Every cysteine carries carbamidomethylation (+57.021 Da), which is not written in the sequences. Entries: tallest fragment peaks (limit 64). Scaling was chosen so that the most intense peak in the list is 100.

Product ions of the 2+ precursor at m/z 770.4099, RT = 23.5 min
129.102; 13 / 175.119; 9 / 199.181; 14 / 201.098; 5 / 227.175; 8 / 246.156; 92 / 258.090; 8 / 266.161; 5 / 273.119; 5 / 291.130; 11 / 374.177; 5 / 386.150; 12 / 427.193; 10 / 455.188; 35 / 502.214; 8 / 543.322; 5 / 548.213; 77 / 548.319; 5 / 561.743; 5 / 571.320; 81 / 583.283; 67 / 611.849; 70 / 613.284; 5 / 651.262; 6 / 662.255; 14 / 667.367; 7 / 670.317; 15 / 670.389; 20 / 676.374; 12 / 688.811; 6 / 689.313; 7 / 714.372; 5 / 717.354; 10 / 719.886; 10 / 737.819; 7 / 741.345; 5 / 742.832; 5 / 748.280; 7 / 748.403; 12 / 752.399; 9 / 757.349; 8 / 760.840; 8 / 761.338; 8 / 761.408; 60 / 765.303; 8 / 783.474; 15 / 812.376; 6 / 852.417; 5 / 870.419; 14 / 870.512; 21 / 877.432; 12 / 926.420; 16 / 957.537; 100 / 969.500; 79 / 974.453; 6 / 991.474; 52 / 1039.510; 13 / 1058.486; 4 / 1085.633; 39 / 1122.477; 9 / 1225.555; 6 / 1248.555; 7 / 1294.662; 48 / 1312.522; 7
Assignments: 175.119 y_1; 246.156 y_2; 571.320 y_5; 670.389 y_6; 783.474 y_7; 870.512 y_8; 957.537 y_9; 1085.633 y_10; 543.322 y_10(2+); 611.849 y_11(2+); 676.374 y_12(2+); 719.886 y_13(2+); 455.188 b_4; 583.283 b_5; 670.317 b_6; 757.349 b_7; 969.500 b_9; 1294.662 b_12; 667.367 y_12-H2O(2+); 852.417 b_8-H2O; 427.193 a_4; 761.408 p-H2O(2+); 266.161 HK internal
Top hit: TSEHKSSLVPLDAR - near certain, 99%
Calculated mass: 1538.8053 Da
Precursor error: -0.0 ppm
Intensity explained: 64%
Measured neutral mass: 1538.805 Da
Order not fixed by the main ion series: P10-D12

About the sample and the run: Ion dissociation was performed by HCD. These are synthetic peptides, not a digest.